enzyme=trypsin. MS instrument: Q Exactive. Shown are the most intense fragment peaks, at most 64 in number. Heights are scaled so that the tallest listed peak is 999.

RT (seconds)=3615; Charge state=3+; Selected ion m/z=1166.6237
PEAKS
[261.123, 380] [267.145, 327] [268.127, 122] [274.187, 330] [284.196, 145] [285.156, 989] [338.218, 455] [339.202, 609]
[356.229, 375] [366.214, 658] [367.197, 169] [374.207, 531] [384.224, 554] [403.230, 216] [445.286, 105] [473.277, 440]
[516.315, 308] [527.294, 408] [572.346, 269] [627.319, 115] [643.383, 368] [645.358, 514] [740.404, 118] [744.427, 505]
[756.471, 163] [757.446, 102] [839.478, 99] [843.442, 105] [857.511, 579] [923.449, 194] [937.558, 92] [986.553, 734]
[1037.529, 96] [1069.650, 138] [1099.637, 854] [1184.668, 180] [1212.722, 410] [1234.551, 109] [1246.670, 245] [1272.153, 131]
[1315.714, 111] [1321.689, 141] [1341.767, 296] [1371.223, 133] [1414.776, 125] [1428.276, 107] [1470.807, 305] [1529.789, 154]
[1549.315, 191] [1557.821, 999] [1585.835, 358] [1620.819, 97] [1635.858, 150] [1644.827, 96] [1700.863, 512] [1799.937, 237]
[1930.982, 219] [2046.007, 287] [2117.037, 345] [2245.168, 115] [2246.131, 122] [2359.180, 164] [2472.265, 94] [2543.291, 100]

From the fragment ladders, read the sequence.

For the precursor at m/z 1166.6237 in charge state 3+, the neutral mass is 3496.849 Da.

With water plus a proton (19.018) as the starting point, the y ladder from the C-terminus reads:
y2 274.187: +255.169 = a gap (could be R + V, in either order)
y3 403.230: +129.043 = E
y4 516.315: +113.085 = L/I
y5 645.358: +129.043 = E
y6 744.427: +99.069 = V
y7 857.511: +113.084 = L/I
y8 986.553: +129.042 = E
y9 1099.637: +113.084 = L/I
y10 1212.722: +113.085 = L/I
y11 1341.767: +129.045 = E
y12 1470.807: +129.040 = E
y13 1585.835: +115.028 = D
y14 1700.863: +115.028 = D
y15 1799.937: +99.074 = V
y16 1930.982: +131.045 = M
y17 2046.007: +115.025 = D
y18 2117.037: +71.030 = A
y20 2359.180: +242.143 = a gap (could be E + L/I, or K + N, in either order)
y21 2472.265: +113.085 = L/I
y22 2543.291: +71.026 = A
Gap between the last y ion and the whole peptide (MH+): 954.57 = a gap, not read here

The b series is read from the N-terminus and starts from a proton (1.007):
b ion 285.156: +284.149 = a gap (could be Q + R, in either order)
b ion 384.224: +99.068 = V

Across the two ladders, b 384.224 to the complement of y 2543.291: 571.35 = a gap, not read here

The steps fix (284.149 Da)V(571.35 Da)AL(242.143 Da)ADMVDDEELLELVELE(255.169 Da), where a mass stands for residues that they leave open. L stands for leucine or isoleucine, which have the same mass.

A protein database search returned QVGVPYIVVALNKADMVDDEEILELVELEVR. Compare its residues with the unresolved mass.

The gap of 284.149 is QVG, calculated 284.148.
The gap of 571.35 is PYIVV, calculated 571.337.
The gap of 242.143 is NK, calculated 242.138.
The gap of 255.169 is VR, calculated 255.170.
Total: 3496.837 Da calculated, 3496.849 Da from the precursor.

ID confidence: 99%
Assignments: {"y2 +VR": 274.187, "y3 +E": 403.230, "y4 +L": 516.315, "y5 +E": 645.358, "y6 +V": 744.427, "y7 +L": 857.511, "y8 +E": 986.553, "y9 +L": 1099.637, "y10 +I": 1212.722, "y11 +E": 1341.767, "y12 +E": 1470.807, "y13 +D": 1585.835, "y14 +D": 1700.863, "y15 +V": 1799.937, "y16 +M": 1930.982, "y17 +D": 2046.007, "y18 +A": 2117.037, "y20 +NK": 2359.180, "y21 +L": 2472.265, "y22 +A": 2543.291, "y22++": 1272.153, "y23++ +V": 1321.689, "y24++ +V": 1371.223, "y27++ +PYI": 1557.821, "y29++ +GV": 1635.858, "b3 +QVG": 285.156, "b4 +V": 384.224, "y27-NH3++": 1549.315, "b3-H2O": 267.145, "b3-NH3": 268.127, "b4-H2O": 366.214, "b4-NH3": 367.197, "b6-NH3": 627.319, "b7-NH3": 740.404, "b9-H2O": 937.558, "a4": 356.229, "internal PY": 261.123, "internal VAL": 284.196, "internal PYI": 374.207, "internal VPYI": 473.277, "internal PYIVV": 572.346, "internal PYIVVA": 643.383}